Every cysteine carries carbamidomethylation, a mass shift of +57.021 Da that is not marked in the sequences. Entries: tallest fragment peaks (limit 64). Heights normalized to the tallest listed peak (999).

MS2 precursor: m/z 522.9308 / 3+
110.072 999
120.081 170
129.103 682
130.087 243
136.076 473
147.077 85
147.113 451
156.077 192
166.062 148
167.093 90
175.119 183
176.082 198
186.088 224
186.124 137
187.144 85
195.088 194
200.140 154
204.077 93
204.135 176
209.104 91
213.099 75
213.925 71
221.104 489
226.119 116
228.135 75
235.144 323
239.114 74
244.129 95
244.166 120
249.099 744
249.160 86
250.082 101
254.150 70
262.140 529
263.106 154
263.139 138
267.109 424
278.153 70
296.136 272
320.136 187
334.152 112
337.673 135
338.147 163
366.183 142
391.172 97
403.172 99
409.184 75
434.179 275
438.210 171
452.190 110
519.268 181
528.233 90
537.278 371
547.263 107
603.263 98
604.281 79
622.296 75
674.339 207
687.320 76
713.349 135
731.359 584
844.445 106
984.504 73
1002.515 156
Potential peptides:
1. EHANIGTIGHVD[-18.0106]HGK (85%)
2. none of these (15%)
Modifications: dehydration on D12 | Elemental formula: C67H103N23O21 | Monoisotopic mass: 1565.7699 Da | Mass error: +0.4 ppm | Cleavages seen: 12 of 14 | Source protein: Elongation factor Tu (tuf, P64028) | Organism: Staphylococcus aureus | Precursor neutral mass: 1565.771 Da
Peak annotations:
110.072 → H immonium
249.099 → b2-H2O
129.103 → y1-H2O
731.359 → y7
147.113 → y1
267.109 → b2
537.278 → y5
434.179 → b4-H2O
130.087 → y1-NH3
186.088 → int AN
674.339 → y6
195.088 → int GH
320.136 → b3-H2O
519.268 → y5-H2O
204.135 → y2
438.210 → y4
338.147 → b3
1002.515 → y10
200.140 → int NI-CO
366.183 → y7^2
186.124 → y2-H2O
337.673 → y6^2
713.349 → y7-H2O
334.152 → int HVD[-18.0106]
452.190 → b4
547.263 → b5-H2O
844.445 → y8
391.172 → int GHVD[-18.0106]
209.104 → int HA
167.093 → int GH-CO
604.281 → b6-H2O
622.296 → b6
228.135 → int NI
239.114 → a2
984.504 → y10-H2O

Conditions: The biological source of the sample is Staphylococcus aureus. Recorded for this sample: strain: SA191REV (sequence type 239); material: cells; medium: LB. The protease here was trypsin. Which instrument? Q Exactive HF.